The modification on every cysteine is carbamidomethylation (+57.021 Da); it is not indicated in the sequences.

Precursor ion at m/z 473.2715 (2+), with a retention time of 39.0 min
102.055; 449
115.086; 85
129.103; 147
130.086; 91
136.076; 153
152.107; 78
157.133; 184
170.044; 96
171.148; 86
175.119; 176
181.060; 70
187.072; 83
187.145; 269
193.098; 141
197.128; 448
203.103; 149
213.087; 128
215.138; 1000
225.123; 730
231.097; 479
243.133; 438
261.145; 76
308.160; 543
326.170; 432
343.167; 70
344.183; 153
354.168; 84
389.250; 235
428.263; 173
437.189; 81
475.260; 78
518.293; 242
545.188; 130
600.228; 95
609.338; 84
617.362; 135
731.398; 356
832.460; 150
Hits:
* LTNVEITR [secure, 99%]
Modified residues: none
Calculated mass: 944.5291 Da
Precursor error: -0.7 ppm
Explained intensity: 47%
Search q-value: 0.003
Source protein: Uncharacterized protein (EAY07_15810, A0AAW4ALW3)
Location: 117-124
Protein's organism: Vibrio anguillarum
Measured neutral mass: 944.528 Da
Peptide ends: one end was not made by the enzyme
Order taken from the database: I6-T7
Labelled peaks: immonium E 102.055, y1 175.119, a2 187.145, b2-H2O 197.128, b2 215.138, EIT-H2O internal 326.170, EIT internal 344.183, y3 389.250, y4 518.293, y5 617.362, y6 731.398, y7 832.460

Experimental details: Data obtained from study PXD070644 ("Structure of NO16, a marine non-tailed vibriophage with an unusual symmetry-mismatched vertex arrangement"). Species listed for the study: Vibrio anguillarum and Elsinorevirus NO16. Sample details: strain: NO16; material: purified virions; extract: S-Trap trypsin digestion; genome: MH730557. Digestion enzyme: trypsin. Data were collected with HCD fragmentation on Orbitrap Exploris 240.